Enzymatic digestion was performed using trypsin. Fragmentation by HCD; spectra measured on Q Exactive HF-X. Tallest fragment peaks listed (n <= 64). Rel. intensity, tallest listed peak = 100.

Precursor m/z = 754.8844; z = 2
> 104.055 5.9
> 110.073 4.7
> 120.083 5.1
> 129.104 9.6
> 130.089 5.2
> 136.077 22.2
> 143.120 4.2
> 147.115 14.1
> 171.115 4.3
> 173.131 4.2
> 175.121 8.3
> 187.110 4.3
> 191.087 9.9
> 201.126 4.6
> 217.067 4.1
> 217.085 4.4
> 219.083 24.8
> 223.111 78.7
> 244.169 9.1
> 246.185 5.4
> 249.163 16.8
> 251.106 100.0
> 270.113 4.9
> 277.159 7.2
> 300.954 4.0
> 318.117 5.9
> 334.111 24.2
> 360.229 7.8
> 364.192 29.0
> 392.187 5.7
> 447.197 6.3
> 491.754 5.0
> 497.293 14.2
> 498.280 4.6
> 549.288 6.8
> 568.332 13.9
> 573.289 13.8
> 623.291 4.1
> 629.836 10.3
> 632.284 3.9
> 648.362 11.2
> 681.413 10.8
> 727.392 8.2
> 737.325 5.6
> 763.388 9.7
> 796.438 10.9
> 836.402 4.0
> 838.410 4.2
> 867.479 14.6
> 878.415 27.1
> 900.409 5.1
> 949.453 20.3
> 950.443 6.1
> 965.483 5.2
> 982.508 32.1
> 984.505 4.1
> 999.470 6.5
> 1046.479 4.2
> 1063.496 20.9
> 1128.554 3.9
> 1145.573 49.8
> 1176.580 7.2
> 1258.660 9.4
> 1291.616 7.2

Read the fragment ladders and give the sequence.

Precursor m/z = 754.8844, charge = 2+, neutral mass = 1507.754 Da.

Start at 19.018 (water plus a proton) and follow the y series from the C-terminus:
y1 147.115: +128.097 = K
y2 246.185: +99.070 = V
y3 360.229: +114.044 = N
y4 497.293: +137.064 = H
y5 568.332: +71.039 = A
y6 681.413: +113.081 = L/I
y7 796.438: +115.025 = D
y8 867.479: +71.041 = A
y9 982.508: +115.029 = a gap consistent with D
y10 1145.573: +163.065 = Y
y11 1258.660: +113.087 = L/I
The last y ion falls 250.10 short of MH+, which corresponds to a gap that fits S + Y (order open)

b ladder as read from the N-terminus, with a proton (1.007) as the base:
b2 251.106: +250.099 = a gap that fits S + Y (order open)
b3 364.192: +113.086 = L/I

Partial sequence: {250.099}LY{115.029}ADLAHNVK. L = Leu or Ile.

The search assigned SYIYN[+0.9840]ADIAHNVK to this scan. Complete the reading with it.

250.099: SY, 250.095 by calculation
115.029: N[+0.9840], 115.027 by calculation
The peptide's calculated mass is 1507.731 Da.

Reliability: very high
Fragment assignments:
110.073: imm H
129.104: y1-H2O+
130.089: y1-NH3+
136.077: imm Y
147.115: y1+
223.111: a2+
246.185: y2+
249.163: internal YI-CO
251.106: b2+
277.159: internal YI
360.229: y3+
364.192: b3+
392.187: internal IYN[+0.9840]
491.754: y9++
497.293: y4+
568.332: y5+
573.289: y10++
623.291: b11-H2O++
629.836: y11++
681.413: y6+
796.438: y7+
867.479: y8+
965.483: y9-NH3+
982.508: y9+
1128.554: y10-NH3+
1145.573: y10+
1258.660: y11+